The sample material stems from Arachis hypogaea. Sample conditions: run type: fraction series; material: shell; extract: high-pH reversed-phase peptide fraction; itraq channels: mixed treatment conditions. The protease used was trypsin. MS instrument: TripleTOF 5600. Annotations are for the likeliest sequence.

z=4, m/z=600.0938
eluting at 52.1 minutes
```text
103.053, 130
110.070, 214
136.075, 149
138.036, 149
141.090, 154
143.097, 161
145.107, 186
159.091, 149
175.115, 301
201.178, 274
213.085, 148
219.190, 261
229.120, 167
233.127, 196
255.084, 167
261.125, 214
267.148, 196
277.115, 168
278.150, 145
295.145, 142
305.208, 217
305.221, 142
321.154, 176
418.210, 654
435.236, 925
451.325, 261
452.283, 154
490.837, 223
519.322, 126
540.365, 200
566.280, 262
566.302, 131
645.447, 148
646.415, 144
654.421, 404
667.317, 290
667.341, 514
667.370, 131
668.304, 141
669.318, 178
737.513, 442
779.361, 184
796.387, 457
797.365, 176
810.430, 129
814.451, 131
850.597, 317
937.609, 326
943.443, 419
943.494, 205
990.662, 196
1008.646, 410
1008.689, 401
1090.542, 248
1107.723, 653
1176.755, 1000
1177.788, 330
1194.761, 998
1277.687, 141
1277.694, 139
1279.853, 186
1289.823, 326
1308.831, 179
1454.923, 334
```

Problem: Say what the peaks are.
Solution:
136.075,immonium Y
233.127,int(PY-CO)
261.125,int(PY)
267.148,int(FF-CO)
295.145,int(FF)
321.154,y2-NH3
418.210,y3-NH3
435.236,y3
566.280,y4
654.421,b7^2+
667.317,y5
737.513,b1
850.597,b2
943.443,y7
990.662,b4-H2O
1008.646,b4
1107.723,b5
1176.755,b6-H2O
1194.761,b6
1289.823,b7-H2O
1454.923,b8

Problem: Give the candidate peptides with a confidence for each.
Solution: (+304.21)-K(+304.21)ISAVSIFFETMPYR
Chance of being right: 0.99

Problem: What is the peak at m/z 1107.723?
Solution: m/z 1107.723: b5, the first 5 residues (KISAV), charge 1+.